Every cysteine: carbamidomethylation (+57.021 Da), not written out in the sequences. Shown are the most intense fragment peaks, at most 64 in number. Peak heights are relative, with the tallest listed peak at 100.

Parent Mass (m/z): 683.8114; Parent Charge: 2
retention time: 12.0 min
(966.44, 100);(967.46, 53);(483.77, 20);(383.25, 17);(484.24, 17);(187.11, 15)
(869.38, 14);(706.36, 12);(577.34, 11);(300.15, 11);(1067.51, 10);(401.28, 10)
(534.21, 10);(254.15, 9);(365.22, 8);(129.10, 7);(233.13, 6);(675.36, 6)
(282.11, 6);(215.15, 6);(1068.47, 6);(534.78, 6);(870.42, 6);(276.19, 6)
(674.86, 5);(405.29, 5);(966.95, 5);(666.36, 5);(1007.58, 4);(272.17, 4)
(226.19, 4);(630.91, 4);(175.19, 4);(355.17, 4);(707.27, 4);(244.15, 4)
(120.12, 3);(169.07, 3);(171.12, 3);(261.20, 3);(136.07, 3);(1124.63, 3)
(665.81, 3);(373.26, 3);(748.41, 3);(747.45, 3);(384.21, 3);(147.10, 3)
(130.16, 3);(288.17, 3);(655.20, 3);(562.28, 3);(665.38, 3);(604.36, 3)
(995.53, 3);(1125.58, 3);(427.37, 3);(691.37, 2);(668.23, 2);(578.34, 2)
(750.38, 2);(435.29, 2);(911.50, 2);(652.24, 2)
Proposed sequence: EGLTPYEGDETR
Confidence: 0.99
Molecular formula: C57H87N15O24 | Intensity explained: 58% | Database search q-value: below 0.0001 | Source protein: Roadblock/LAMTOR2 domain-containing protein (Nmar_0996, A9A3G0) | Residues: 42-53 | Taxon: Nitrosopumilus maritimus | Neutral mass: 1365.608 Da
What each peak is:
(966.44, 100) (y8);(967.46, 53) (?);(483.77, 20) (y8²⁺);(383.25, 17) (b4-H2O);(484.24, 17) (?);(187.11, 15) (b2)
(869.38, 14) (y7);(706.36, 12) (y6);(577.34, 11) (y5);(300.15, 11) (b3);(1067.51, 10) (y9);(401.28, 10) (b4)
(534.21, 10) (y9²⁺);(254.15, 9) (?);(365.22, 8) (?);(129.10, 7) (?);(233.13, 6) (?);(675.36, 6) (?)
(282.11, 6) (b3-H2O);(215.15, 6) (?);(1068.47, 6) (y9 M+1);(534.78, 6) (?);(870.42, 6) (y7 M+1);(276.19, 6) (y2)
(674.86, 5) (precursor-H2O²⁺);(405.29, 5) (y3);(966.95, 5) (?);(666.36, 5) (?);(1007.58, 4) (?);(272.17, 4) (a3)
(226.19, 4) (?);(630.91, 4) (?);(175.19, 4) (y1);(355.17, 4) (?);(707.27, 4) (y6 M+1);(244.15, 4) (?)
(120.12, 3) (?);(169.07, 3) (b2-H2O);(171.12, 3) (?);(261.20, 3) (?);(136.07, 3) (immonium Y);(1124.63, 3) (?)
(665.81, 3) (?);(373.26, 3) (a4);(748.41, 3) (?);(747.45, 3) (?);(384.21, 3) (?);(147.10, 3) (?)
(130.16, 3) (?);(288.17, 3) (?);(655.20, 3) (?);(562.28, 3) (?);(665.38, 3) (?);(604.36, 3) (?)
(995.53, 3) (?);(1125.58, 3) (?);(427.37, 3) (?);(691.37, 2) (?);(668.23, 2) (?);(578.34, 2) (y5 M+1)
(750.38, 2) (?);(435.29, 2) (y7²⁺);(911.50, 2) (?);(652.24, 2) (?)

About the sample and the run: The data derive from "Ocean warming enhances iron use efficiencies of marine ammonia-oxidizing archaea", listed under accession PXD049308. The sample originates from Nitrosopumilus maritimus SCM1. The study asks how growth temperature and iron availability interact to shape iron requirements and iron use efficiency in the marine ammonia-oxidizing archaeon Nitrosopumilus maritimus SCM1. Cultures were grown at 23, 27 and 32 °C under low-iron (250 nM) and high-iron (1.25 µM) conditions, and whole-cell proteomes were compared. Recorded for this sample: strain: SCM1; material: whole cells; medium: trace metal clean medium with 1 mM ammonia. Proteolysis was carried out with trypsin. Note that the instrument was Orbitrap Fusion. Expect fragment mass errors of up to 0.5 m/z.